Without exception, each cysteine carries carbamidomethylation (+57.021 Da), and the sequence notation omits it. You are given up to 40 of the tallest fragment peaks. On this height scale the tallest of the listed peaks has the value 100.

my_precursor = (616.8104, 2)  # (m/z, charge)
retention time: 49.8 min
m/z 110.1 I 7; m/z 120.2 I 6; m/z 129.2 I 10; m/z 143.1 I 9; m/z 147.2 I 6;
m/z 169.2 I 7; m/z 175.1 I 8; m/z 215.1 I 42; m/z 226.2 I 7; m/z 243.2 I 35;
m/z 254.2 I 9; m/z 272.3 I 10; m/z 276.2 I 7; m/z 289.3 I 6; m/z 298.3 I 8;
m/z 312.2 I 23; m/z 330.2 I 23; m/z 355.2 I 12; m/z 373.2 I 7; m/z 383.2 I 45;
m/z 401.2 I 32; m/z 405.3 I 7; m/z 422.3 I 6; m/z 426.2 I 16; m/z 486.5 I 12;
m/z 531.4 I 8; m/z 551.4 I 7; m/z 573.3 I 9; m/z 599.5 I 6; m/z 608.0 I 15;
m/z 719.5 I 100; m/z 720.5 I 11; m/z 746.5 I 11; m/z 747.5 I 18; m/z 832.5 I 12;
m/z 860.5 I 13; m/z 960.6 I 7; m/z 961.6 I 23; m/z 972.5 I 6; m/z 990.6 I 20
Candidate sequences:
* (+26.02)-SESAIPAEQFK 0.70
* something unlisted 0.30
Labelled peaks:
m/z 110.1 I 7 (unassigned); m/z 120.2 I 6 (imm. F); m/z 129.2 I 10 (y1-H2O); m/z 143.1 I 9 (unassigned); m/z 147.2 I 6 (y1);
m/z 169.2 I 7 (unassigned); m/z 175.1 I 8 (unassigned); m/z 215.1 I 42 (a2); m/z 226.2 I 7 (b2-NH3); m/z 243.2 I 35 (b2);
m/z 254.2 I 9 (unassigned); m/z 272.3 I 10 (unassigned); m/z 276.2 I 7 (y2-H2O); m/z 289.3 I 6 (unassigned); m/z 298.3 I 8 (unassigned);
m/z 312.2 I 23 (b3-H2O); m/z 330.2 I 23 (b3); m/z 355.2 I 12 (unassigned); m/z 373.2 I 7 (a4); m/z 383.2 I 45 (b4-H2O);
m/z 401.2 I 32 (b4); m/z 405.3 I 7 (y3-NH3); m/z 422.3 I 6 (y3); m/z 426.2 I 16 (unassigned); m/z 486.5 I 12 (unassigned);
m/z 531.4 I 8 (unassigned); m/z 551.4 I 7 (y4); m/z 573.3 I 9 (unassigned); m/z 599.5 I 6 (unassigned); m/z 608.0 I 15 (precursor-H2O²⁺);
m/z 719.5 I 100 (y6); m/z 720.5 I 11 (y6 M+1); m/z 746.5 I 11 (unassigned); m/z 747.5 I 18 (unassigned); m/z 832.5 I 12 (y7);
m/z 860.5 I 13 (unassigned); m/z 960.6 I 7 (unassigned); m/z 961.6 I 23 (unassigned); m/z 972.5 I 6 (y9-H2O); m/z 990.6 I 20 (y9)

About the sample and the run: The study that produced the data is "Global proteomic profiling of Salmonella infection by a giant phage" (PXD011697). Experimental condition: organism: Salmonella enterica serovar Typhimurium; material: cells; medium: M9CA medium with glucose. Digestion was done with trypsin. The measurements were made on Orbitrap Fusion Lumos. Expect fragment mass errors of up to 0.5 m/z.